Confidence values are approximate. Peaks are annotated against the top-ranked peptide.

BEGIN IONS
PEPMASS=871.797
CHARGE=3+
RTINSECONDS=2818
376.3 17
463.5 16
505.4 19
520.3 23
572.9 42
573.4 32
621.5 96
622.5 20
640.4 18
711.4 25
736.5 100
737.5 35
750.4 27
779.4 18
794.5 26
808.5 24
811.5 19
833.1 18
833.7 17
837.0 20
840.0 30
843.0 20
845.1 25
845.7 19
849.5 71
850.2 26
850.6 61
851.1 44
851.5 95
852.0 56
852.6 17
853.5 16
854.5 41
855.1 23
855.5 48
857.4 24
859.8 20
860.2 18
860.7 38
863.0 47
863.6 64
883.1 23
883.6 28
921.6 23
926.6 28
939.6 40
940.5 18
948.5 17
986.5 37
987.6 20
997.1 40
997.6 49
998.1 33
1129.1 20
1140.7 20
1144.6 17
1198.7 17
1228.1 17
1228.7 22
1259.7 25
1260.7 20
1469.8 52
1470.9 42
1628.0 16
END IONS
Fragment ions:
376.3: y(1)+
463.5: y(2)+
520.3: y(3)+
572.9: y(9)++
621.5: y(4)+
622.5: y(4)+ isotope
640.4: b(4)+
711.4: b(5)+
736.5: y(5)+
750.4: b(6)-H2O+
808.5: b(7)-NH3+
849.5: y(6)+
883.1: b(16)++
926.6: b(8)+
939.6: b(17)++
986.5: y(7)+
997.1: b(18)++
1140.7: b(10)+
1144.6: y(9)+
1259.7: y(10)+
1260.7: y(10)+ isotope
1469.8: b(13)+
1470.9: b(13)+ isotope
1628.0: b(15)+
Peptide call: [TMT6plex]-QGPQAGGTTLTIN[Deamidated]GTHLDTGSK[TMT6plex]
Estimated confidence: 0.98
Next best: none
Modified residues: a TMT 6/10/11-plex tag on the N-terminus, deamidation on N13 and a TMT 6/10/11-plex tag on K22; Monoisotopic mass: 2612.3812 Da; Explained intensity: 41%; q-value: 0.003; Observed mass: 2612.369 Da; Stretches of unproven order: Q1-Q4, G6-T8, T9-L10, T11-I12, G14-T15

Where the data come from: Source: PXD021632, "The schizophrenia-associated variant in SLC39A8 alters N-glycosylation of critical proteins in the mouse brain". Sample conditions: organism: Mus musculus; material: cerebral cortex; time: adult; extract: N-glycopeptides (HILIC and multi-lectin enrichment, PNGase F deglycosylated); fraction: 8. The sample was digested using trypsin. Mass spectrometer: Orbitrap Fusion Lumos. Fragmentation method: CID. The fragment scans are low resolution (about ±0.5 m/z).